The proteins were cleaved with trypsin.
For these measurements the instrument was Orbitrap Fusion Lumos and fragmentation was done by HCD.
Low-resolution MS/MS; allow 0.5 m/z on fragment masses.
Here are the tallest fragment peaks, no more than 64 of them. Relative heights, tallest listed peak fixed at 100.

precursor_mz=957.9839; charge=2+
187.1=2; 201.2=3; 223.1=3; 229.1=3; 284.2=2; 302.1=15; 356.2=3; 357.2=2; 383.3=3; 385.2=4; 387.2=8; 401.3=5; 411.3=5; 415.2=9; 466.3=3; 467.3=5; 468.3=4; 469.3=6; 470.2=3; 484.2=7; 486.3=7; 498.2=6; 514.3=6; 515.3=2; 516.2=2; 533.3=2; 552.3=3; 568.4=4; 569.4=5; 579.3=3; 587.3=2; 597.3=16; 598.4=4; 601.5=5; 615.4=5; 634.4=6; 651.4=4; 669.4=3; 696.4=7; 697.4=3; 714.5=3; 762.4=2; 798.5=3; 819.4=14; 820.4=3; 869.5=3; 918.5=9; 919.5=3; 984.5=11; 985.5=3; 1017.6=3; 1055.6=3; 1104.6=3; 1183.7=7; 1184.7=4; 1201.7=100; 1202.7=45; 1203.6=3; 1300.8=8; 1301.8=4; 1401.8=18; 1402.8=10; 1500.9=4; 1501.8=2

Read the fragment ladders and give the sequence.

Neutral precursor mass: 1913.953 Da, from m/z 957.9839 at charge 2+.

Starting from water plus a proton (19.018), the y series reads from the C-terminus:
y(n) 533.3: +514.3 = residues not identified by this step
y(n) 634.4: +101.1 = T
y(n) 762.4: +128.0 = K/Q
y(n) 819.4: +57.0 = G
y(n) 918.5: +99.1 = V
y(n) 1017.6: +99.1 = V
y(n) 1104.6: +87.0 = S
y(n) 1201.7: +97.1 = P
y(n) 1300.8: +99.1 = V
y(n) 1401.8: +101.0 = T
y(n) 1500.9: +99.1 = V
Step from the final y ion to the whole peptide (MH+): 414.1 = residues not identified by this step

b series, read from the N-terminus, starting from a proton (1.007):
b(n) 187.1: +186.1 = possibly W, or A + D, or E + G, or S + V
b(n) 302.1: +115.0 = D
b(n) 415.2: +113.1 = L/I
b(n) 514.3: +99.1 = V
b(n) 615.4: +101.1 = T
b(n) 714.5: +99.1 = V

Partial sequence: <186.1>DLVTVPSVVG(K/Q)T<514.3>. L stands for leucine or isoleucine, which have the same mass.

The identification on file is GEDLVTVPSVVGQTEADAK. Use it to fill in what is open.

GE weighs 186.064, for the gap of 186.1.
EADAK weighs 514.239, for the gap of 514.3.
Whole peptide: calculated 1913.958 Da, measured 1913.953.

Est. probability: 99%
Peak assignments:
* 187.1 = b2
* 201.2 = y2-NH3
* 284.2 = b3-H2O
* 302.1 = b3
* 387.2 = a4 or y4-NH3
* 415.2 = b4
* 486.3 = a5
* 514.3 = b5
* 533.3 = y5
* 587.3 = a6
* 597.3 = b6-H2O
* 598.4 = b6-H2O M+1
* 601.5 = y12^2
* 615.4 = b6
* 634.4 = y6
* 696.4 = b7-H2O
* 714.5 = b7
* 762.4 = y7
* 819.4 = y8
* 820.4 = y8 M+1
* 918.5 = y9
* 919.5 = y9 M+1
* 1017.6 = y10
* 1104.6 = y11
* 1183.7 = y12-H2O
* 1201.7 = y12
* 1202.7 = y12 M+1
* 1300.8 = y13
* 1301.8 = y13 M+1
* 1401.8 = y14
* 1402.8 = y14 M+1
* 1500.9 = y15
* 1501.8 = y15 M+1